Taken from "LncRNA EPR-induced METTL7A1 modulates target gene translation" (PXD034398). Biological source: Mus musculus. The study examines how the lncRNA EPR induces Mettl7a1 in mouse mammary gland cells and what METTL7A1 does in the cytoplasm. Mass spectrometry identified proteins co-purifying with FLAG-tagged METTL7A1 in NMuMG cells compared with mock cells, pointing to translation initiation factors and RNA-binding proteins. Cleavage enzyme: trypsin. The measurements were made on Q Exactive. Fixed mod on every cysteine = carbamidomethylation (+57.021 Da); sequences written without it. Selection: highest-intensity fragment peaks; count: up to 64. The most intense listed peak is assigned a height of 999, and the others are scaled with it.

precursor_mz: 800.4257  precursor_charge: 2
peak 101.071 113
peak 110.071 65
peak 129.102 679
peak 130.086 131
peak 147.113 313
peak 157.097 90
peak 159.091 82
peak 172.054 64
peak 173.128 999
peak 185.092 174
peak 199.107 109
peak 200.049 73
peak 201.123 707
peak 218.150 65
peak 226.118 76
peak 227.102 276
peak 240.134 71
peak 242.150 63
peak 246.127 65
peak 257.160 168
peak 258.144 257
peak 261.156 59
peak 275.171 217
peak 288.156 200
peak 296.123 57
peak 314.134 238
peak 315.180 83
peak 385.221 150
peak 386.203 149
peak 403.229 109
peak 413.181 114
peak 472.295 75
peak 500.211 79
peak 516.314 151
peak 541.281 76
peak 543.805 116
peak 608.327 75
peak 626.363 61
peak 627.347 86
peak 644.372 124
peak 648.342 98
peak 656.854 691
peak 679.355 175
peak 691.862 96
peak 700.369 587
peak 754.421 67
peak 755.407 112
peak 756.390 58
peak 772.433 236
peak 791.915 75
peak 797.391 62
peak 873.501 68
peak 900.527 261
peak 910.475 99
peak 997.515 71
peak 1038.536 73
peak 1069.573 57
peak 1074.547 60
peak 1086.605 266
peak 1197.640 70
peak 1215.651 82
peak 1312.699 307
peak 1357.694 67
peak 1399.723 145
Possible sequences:
1. SISPEWKQQLQQK (99%)
Molecular formula: C71H114N20O22 | Matched intensity: 86% | Bonds covered: 11 of 12 | Protein: Unconventional myosin-Ic (Myo1c, Q9WTI7) | Residues: 862-874 | Protein's organism: Mus musculus | Measured neutral mass: 1598.837 Da | Order not shown by the fragments: S1-I2
Assigned peaks: a2 = 173.13 | b2 = 201.12 | y10++ = 656.85 | y1-H2O = 129.10 | y11++ = 700.37 | y1 = 147.11 | y10 = 1312.70 | int PE = 227.10 | y8 = 1086.61 | y7 = 900.53 | y2-NH3 = 258.14 | int SPE = 314.13 | y6 = 772.43 | y2 = 275.17 | b3 = 288.16 | int SP = 185.09 | y2-H2O = 257.16 | y4 = 516.31 | y3-H2O = 385.22 | y3-NH3 = 386.20 | y11 = 1399.72 | y1-NH3 = 130.09 | y5 = 644.37 | y8++ = 543.81 | int PEW = 413.18 | imm Q = 101.07 | y6-NH3 = 755.41 | y3 = 403.23 | int PE-CO = 199.11 | y10-NH3++ = 648.34 | y11-NH3++ = 691.86 | int SP-CO = 157.10 | y5-NH3 = 627.35 | int WK = 315.18 | imm W = 159.09 | y9 = 1215.65 | int SPEW = 500.21 | int PEWK = 541.28 | precursor-NH3++ = 791.92 | y9++ = 608.33 | int QL = 242.15 | int PEWKQQ = 797.39 | int SPE-H2O = 296.12 | y8-NH3 = 1069.57